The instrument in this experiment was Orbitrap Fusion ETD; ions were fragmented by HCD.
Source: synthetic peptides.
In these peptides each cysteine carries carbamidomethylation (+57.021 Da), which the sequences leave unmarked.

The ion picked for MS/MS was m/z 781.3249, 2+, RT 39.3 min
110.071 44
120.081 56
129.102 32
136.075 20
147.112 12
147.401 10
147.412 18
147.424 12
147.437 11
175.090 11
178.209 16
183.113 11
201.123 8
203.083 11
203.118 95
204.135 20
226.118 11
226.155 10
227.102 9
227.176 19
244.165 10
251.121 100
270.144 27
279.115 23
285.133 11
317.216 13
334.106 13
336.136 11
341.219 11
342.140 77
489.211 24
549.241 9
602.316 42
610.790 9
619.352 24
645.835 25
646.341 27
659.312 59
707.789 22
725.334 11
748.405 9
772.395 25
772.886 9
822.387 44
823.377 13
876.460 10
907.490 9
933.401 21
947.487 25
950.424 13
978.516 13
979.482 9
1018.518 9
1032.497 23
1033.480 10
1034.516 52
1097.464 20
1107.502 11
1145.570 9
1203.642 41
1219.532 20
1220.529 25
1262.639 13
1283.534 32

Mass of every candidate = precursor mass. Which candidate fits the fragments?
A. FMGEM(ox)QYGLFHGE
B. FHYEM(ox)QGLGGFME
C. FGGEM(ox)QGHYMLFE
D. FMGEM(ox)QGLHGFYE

Answer A: FMGEM(ox)QYGLFHGE. Matched b and y ions stand at 12 for A, 3 for B, 1 for C and 8 for D.

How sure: almost certain, 99%
Assigned peaks:
342.140  y(3)
489.211  y(4)
659.312  y(6)
822.387  y(7)
950.424  y(8)
1097.464  y(9)
549.241  y(9)²⁺
1283.534  y(11)
279.115  b(2)
336.136  b(3)
1220.529  b(10)
707.789  b(12)²⁺
933.401  y(8)-NH3
1033.480  y(9)-CH4SO
1219.532  y(11)-CH4SO
251.121  a(2)
285.133  int FH
334.106  int GEM(ox)
110.071  immonium H
120.081  immonium F
136.075  immonium Y
823.377  y(7) M+1